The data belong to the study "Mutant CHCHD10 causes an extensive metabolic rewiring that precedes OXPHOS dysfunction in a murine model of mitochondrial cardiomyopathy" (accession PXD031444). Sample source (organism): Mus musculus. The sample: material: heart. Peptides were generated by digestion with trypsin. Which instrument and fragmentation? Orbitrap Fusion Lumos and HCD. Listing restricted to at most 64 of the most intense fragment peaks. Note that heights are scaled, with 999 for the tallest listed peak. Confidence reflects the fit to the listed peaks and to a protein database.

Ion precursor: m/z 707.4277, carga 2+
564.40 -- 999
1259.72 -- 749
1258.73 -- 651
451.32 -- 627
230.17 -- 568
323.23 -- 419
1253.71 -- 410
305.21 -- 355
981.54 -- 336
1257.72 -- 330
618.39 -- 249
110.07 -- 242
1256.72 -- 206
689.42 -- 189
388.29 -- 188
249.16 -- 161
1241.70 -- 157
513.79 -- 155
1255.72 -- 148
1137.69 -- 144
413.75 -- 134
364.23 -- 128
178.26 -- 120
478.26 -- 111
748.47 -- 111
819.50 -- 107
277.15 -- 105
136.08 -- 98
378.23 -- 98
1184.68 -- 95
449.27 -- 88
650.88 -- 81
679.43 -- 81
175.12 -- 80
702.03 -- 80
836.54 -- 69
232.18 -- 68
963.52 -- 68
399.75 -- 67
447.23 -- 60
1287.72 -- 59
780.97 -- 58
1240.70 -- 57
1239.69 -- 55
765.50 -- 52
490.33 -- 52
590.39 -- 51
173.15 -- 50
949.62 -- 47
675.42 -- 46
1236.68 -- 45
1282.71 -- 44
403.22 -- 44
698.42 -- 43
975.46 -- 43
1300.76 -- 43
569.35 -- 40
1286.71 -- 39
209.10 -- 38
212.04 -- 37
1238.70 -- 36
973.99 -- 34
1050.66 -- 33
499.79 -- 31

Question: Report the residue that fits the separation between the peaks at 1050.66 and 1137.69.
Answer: It works out to 87.03, which fits serine (S) (residue mass 87.03).

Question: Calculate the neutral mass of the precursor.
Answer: In daltons, 1412.841, from (m/z − 1.00728) × 2.

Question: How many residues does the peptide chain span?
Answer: The peptide is 10 residues long.

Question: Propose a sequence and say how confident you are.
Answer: IYSTLAGTRK(+304.21), secure

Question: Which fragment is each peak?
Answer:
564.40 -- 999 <?>
1259.72 -- 749 <?>
1258.73 -- 651 <?>
451.32 -- 627 <y1>
230.17 -- 568 <?>
323.23 -- 419 <?>
1253.71 -- 410 <?>
305.21 -- 355 <tag ion>
981.54 -- 336 <?>
1257.72 -- 330 <?>
618.39 -- 249 <?>
110.07 -- 242 <?>
1256.72 -- 206 <?>
689.42 -- 189 <?>
388.29 -- 188 <?>
249.16 -- 161 <a2>
1241.70 -- 157 <?>
513.79 -- 155 <?>
1255.72 -- 148 <?>
1137.69 -- 144 <y8>
413.75 -- 134 <?>
364.23 -- 128 <?>
178.26 -- 120 <?>
478.26 -- 111 <?>
748.47 -- 111 <y4-NH3>
819.50 -- 107 <y5-NH3>
277.15 -- 105 <b2>
136.08 -- 98 <Y immonium>
378.23 -- 98 <?>
1184.68 -- 95 <?>
449.27 -- 88 <?>
650.88 -- 81 <y9²⁺>
679.43 -- 81 <?>
175.12 -- 80 <?>
702.03 -- 80 <?>
836.54 -- 69 <y5>
232.18 -- 68 <?>
963.52 -- 68 <b9>
399.75 -- 67 <?>
447.23 -- 60 <b4-H2O>
1287.72 -- 59 <?>
780.97 -- 58 <?>
1240.70 -- 57 <?>
1239.69 -- 55 <?>
765.50 -- 52 <y4>
490.33 -- 52 <?>
590.39 -- 51 <y2-NH3>
173.15 -- 50 <?>
949.62 -- 47 <y6>
675.42 -- 46 <?>
1236.68 -- 45 <?>
1282.71 -- 44 <?>
403.22 -- 44 <?>
698.42 -- 43 <precursor-H2O²⁺>
975.46 -- 43 <?>
1300.76 -- 43 <y9>
569.35 -- 40 <y8²⁺>
1286.71 -- 39 <?>
209.10 -- 38 <?>
212.04 -- 37 <?>
1238.70 -- 36 <?>
973.99 -- 34 <?>
1050.66 -- 33 <y7>
499.79 -- 31 <?>

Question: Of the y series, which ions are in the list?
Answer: y1, y4, y5, y6, y7, y8 and y9.

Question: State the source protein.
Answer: Electrogenic aspartate/glutamate antiporter SLC25A12, mitochondrial (Slc25a12, Q8BH59), residues 235 to 244.

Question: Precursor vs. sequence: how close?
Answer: Error in ppm: +6.8 (calculated m/z 707.4229).